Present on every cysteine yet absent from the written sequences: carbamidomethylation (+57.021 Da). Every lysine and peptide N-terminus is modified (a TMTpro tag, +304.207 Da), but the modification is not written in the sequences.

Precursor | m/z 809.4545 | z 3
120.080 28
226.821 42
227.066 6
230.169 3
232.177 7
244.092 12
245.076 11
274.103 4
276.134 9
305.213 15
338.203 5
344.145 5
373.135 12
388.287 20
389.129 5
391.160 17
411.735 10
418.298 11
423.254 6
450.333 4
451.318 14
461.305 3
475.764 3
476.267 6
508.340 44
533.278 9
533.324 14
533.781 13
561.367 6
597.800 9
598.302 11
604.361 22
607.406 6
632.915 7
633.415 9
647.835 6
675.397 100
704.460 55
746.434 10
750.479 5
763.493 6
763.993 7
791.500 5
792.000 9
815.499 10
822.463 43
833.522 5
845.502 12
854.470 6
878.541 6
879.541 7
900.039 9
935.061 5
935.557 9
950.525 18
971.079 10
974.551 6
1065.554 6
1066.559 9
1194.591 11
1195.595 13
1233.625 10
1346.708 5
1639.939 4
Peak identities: 451.318 = y1, 508.340 = y2, 854.470 = y5, 418.298 = b1, 746.434 = b4, 845.502 = b5, 974.551 = b6, 1233.625 = b9, 1346.708 = b10, 950.525 = y6-NH3, 475.764 = y6-NH3²⁺, 305.213 = whole tag
Proposed peptide: LNVDVESGDLLLTNMGK
Certainty: 0.99
Calculated monoisotopic mass: 2425.3384 Da
Precursor mass error: +1.4 ppm
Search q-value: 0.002
Protein: Translocation and assembly module TamB C-terminal domain-containing protein (Bd2494, Q6MKB2)
Location: 165-181
Protein's organism: Bdellovibrio bacteriovorus
Observed mass: 2425.342 Da
Order taken from the database: N2-D4, S7-D9, T13-M15
Looks chimeric with: IDAAFQDEVAASEGFLKQPVGK [z=4] - 533.324 = b2, 604.361 = b3, 607.406 = y3, 675.397 = b4, 704.460 = y4, 822.463 = b5, 1065.554 = b7, 1194.591 = b8

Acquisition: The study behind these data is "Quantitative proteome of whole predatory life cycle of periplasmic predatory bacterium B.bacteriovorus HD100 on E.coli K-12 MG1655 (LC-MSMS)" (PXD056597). Biological source: Bdellovibrio bacteriovorus HD100. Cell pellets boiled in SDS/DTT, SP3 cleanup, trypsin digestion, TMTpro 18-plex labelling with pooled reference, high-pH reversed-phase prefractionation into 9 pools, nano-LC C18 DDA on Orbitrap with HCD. Sample conditions: strain: HD100 and K-12 MG1655; material: cell pellet; genotype: wild type; medium: Ca/HEPES buffer. Digested with trypsin. Spectra from Orbitrap Fusion Lumos.